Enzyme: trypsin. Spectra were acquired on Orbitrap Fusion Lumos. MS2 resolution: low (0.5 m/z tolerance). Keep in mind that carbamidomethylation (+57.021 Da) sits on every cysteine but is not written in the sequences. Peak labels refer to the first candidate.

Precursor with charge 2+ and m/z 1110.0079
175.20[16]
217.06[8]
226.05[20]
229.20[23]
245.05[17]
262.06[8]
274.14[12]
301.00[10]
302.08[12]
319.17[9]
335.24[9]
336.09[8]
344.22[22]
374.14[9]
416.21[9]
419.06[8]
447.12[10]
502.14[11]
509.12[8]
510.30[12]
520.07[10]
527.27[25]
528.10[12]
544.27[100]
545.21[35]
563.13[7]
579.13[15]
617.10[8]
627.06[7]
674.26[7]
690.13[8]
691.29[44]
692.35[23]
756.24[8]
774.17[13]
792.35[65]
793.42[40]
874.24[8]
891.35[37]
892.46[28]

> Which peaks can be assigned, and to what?
175.20 y1, 262.06 y2, 319.17 y3, 447.12 y4, 544.27 y5, 691.29 y6, 792.35 y7, 891.35 y8, 520.07 y9^2, 229.20 b2, 344.22 b3, 245.05 y2-17, 302.08 y3-17, 527.27 y5-17, 674.26 y6-17, 627.06 b6-17, 502.14 a5, 874.24 y15^2 or y8-17, 545.21 y5 iso1, 692.35 y6 iso1, 793.42 y7 iso1

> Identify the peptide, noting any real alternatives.
- VEDEGNYTCLFVTFPQGSR [0.99]